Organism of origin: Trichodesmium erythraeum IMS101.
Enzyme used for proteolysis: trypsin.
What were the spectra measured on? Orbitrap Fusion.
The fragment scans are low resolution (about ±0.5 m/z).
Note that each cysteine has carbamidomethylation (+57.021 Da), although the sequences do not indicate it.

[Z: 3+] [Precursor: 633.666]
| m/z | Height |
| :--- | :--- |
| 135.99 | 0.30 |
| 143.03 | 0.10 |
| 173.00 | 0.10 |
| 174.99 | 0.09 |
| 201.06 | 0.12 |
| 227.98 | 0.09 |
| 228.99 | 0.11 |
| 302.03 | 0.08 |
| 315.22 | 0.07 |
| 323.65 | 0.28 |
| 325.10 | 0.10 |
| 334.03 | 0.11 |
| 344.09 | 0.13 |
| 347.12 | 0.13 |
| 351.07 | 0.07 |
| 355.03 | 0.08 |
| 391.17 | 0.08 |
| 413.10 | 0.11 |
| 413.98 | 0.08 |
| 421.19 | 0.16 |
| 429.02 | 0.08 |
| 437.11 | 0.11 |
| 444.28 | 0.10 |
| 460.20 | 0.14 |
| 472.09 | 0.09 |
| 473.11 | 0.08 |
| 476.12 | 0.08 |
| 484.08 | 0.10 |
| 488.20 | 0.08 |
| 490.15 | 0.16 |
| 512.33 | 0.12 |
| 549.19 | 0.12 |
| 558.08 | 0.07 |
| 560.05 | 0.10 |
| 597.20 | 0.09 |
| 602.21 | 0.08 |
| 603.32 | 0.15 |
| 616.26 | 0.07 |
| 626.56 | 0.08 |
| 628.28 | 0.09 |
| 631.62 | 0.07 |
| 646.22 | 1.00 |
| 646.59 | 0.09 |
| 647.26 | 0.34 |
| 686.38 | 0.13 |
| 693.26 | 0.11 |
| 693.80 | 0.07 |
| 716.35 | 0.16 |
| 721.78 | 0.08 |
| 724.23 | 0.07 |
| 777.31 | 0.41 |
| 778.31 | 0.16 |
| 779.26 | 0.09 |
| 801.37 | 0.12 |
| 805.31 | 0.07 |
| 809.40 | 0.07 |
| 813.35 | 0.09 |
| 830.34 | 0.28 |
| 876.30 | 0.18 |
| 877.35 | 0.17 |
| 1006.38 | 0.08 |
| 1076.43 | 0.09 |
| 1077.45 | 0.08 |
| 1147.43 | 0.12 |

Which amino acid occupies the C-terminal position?
Arginine, written R.

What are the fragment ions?
135.99: Y immonium | 143.03: a2 | 174.99: y1 | 323.65: y5^2 | 334.03: b3 | 391.17: b4 | 421.19: y3 | 476.12: a5 | 512.33: b10^2 | 549.19: y4 | 646.22: y5 | 724.23: a7 | 777.31: y6 | 778.31: y6 isotope | 805.31: b8-18 | 813.35: b15^2 | 876.30: y7 or b9-18 | 1076.43: y9 | 1147.43: y10

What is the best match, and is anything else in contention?
GIYGLFTAAEVMPQFVR
Chance of being right: 99%